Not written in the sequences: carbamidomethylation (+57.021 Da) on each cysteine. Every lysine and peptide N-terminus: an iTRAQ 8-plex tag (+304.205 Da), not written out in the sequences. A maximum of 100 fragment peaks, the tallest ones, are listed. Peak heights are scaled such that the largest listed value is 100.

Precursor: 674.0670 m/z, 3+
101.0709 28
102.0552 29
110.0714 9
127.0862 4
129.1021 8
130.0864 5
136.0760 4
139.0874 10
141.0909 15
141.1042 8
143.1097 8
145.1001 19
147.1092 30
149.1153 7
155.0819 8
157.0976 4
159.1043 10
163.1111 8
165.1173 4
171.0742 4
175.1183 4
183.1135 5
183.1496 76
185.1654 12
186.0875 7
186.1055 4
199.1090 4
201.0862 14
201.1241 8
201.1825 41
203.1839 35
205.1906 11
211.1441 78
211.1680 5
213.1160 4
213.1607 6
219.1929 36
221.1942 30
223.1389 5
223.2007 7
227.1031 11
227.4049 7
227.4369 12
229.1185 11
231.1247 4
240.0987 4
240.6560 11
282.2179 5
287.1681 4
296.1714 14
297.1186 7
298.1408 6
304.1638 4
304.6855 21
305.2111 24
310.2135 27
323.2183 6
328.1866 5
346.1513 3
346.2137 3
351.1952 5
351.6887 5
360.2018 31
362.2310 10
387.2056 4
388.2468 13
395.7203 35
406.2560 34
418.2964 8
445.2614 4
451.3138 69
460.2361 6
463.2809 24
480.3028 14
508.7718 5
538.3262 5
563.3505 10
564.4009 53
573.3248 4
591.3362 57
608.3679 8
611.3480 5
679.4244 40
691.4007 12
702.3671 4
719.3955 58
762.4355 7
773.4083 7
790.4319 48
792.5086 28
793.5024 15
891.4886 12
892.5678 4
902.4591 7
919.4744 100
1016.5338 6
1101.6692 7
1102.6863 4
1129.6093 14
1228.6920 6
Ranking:
  TGQQAEPLVIDLK	0.99
Mods: only the fixed ones
Molecular formula: C76[13C]14H154N22[15N]2O27
Calculated monoisotopic mass: 2019.1826 Da
Precursor mass error: -1.7 ppm
Precursor neutral mass: 2019.179 Da
Stretches of unproven order: none
Fragment annotation: 919.4744 (b6) | 451.3138 (y1) | 719.3955 (b4) | 591.3362 (b3) | 564.4009 (y2) | 790.4319 (b5) | 679.4244 (y3) | 406.2560 (b1) | 102.0552 (imm. E) | 792.5086 (y4) | 101.0709 (imm. Q) | 310.2135 (internal PLV) | 305.2111 (cleaved tag) | 463.2809 (b2) | 1129.6093 (b8) | 388.2468 (y4-17^2+) | 691.4007 (a4) | 762.4355 (a5) | 773.4083 (b5-17) | 1016.5338 (b7) | 298.1408 (internal AEP) | 1228.6920 (b9) | 328.1866 (internal VID) | 702.3671 (b4-17) | 573.3248 (b3-18)

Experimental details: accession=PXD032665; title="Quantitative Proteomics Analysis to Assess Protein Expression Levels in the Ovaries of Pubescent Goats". The sample was sourced from Capra hircus. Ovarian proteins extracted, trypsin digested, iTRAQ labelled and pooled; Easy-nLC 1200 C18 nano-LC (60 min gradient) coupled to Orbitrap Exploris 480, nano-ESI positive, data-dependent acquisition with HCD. The proteins underwent trypsin digestion.